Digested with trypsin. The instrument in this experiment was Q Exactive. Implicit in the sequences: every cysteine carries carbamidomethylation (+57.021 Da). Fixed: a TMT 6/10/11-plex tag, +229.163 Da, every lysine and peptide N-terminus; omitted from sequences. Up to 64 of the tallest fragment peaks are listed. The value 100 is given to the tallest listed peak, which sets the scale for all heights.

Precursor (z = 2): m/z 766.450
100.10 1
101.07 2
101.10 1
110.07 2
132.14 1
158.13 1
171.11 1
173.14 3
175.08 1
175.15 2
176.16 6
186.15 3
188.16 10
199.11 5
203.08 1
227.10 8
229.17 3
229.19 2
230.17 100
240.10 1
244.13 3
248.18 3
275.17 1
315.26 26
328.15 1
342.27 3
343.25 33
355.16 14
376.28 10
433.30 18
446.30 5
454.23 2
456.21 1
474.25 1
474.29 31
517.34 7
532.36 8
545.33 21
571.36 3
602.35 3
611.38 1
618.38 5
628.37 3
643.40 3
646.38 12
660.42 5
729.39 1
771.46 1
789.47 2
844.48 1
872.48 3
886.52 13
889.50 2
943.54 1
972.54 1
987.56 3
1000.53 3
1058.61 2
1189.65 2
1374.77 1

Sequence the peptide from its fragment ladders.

In neutral form, the 2+ precursor at m/z 766.450 has a mass of 1530.885 Da.

y series, read from the C-terminus, beginning at water plus a proton (19.018):
y1 376.28: +357.26 = K(+229.16)
y2 433.30: +57.02 = G
y3 532.36: +99.06 = V
y4 660.42: +128.06 = Q
y5 789.47: +129.05 = E
y6 886.52: +97.05 = P
y7 987.56: +101.04 = T
y8 1058.61: +71.05 = A
y9 1189.65: +131.04 = M
MH+ - last y ion: 342.24 = L/I with the terminal +229.16

b-ion ladder, read starting at the N-terminus, from a single proton (1.007):
b1 343.25: +342.24 = L/I with the terminal +229.16
b2 474.29: +131.04 = M
b3 545.33: +71.04 = A
b4 646.38: +101.05 = T
b6 872.48: +226.10 = a gap that may be E + P (this step gives no order)
b7 1000.53: +128.05 = Q
MH+ - H2O - last b ion: 513.35 = a gap that may be K(+229.16) + R (this step gives no order)

Match = IMATPEQVGK, mass (calc.) = 1530.885 Da. These steps cannot tell L from I.

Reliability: 0.99
Peak identities: 230.17 is cleaved tag, 343.25 is b1, 474.29 is b2, 315.26 is a1, 545.33 is b3, 433.30 is y2, 355.16 is internal PEQ, 886.52 is y6, 646.38 is b4, 376.28 is y1, 532.36 is y3, 227.10 is internal PE, 517.34 is a3, 618.38 is a4, 660.42 is y4, 446.30 is a2, 199.11 is internal TP, 872.48 is b6, 643.40 is y4-17, 628.37 is b4-18, 1000.53 is b7, 987.56 is y7, 454.23 is internal PEQV, 1058.61 is y8, 1189.65 is y9, 789.47 is y5, 972.54 is a7, 328.15 is internal TPE, 203.08 is internal MA, 771.46 is y5-18, 844.48 is a6, 456.21 is internal TPEQ